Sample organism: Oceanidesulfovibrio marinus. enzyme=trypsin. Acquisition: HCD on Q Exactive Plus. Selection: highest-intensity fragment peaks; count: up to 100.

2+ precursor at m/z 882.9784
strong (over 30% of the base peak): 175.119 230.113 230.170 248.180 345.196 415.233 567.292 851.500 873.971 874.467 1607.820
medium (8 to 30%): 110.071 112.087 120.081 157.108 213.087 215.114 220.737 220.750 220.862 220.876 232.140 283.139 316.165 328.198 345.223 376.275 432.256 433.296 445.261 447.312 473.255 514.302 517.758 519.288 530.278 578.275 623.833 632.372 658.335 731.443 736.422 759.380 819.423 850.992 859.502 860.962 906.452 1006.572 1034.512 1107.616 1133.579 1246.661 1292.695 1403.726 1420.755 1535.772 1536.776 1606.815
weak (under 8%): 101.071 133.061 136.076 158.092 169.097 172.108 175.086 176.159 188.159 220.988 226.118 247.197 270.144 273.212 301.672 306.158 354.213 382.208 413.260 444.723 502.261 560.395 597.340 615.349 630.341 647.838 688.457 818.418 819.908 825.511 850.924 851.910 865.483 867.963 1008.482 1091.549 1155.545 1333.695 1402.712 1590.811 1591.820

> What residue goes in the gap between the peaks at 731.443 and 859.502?
With a residue mass of 128.059, glutamine (Q) matches the gap of 128.059.

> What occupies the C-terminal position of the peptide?
Arginine, written R.

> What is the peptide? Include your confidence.
(tmt)-DQGQTFQVISSIGR
Certainty: near certain

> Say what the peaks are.
345.20 = b1 | 874.47 = precursor-NH3 2+ | 230.11 = internal-QT | 230.17 = whole tag | 873.97 = precursor-H2O 2+ | 415.23 = y4-NH3 | 175.12 = y1 | 658.34 = b4 | 473.26 = b2 | 519.29 = y5 | 1034.51 = b7 | 1133.58 = b8 | 232.14 = y2 | 759.38 = b5 | 1292.70 = y12 | 632.37 = y6 | 1246.66 = b9 | 1107.62 = y10 | 1006.57 = y9 | 530.28 = b3 | 432.26 = y4 | 120.08 = imm. F | 906.45 = b6 | 859.50 = y8 | 215.11 = y2-NH3 | 112.09 = imm. R-NH3 | 731.44 = y7 | 328.20 = y3-NH3 | 445.26 = a2 | 345.22 = y3 | 157.11 = y1-H2O | 630.34 = a4 | 158.09 = y1-NH3 | 502.26 = y5-NH3 | 1333.70 = b10 | 615.35 = y6-NH3 | 101.07 = imm. Q | 1402.71 = b11-H2O

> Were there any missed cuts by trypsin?
None were missed.

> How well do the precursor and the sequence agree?
The calculated m/z equals 882.9757; accordingly, the error equals +3.0 ppm.

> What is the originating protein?
Ancillary SecYEG translocon subunit (DQK91_13370, A0A6P1ZG37), residues 142 to 155.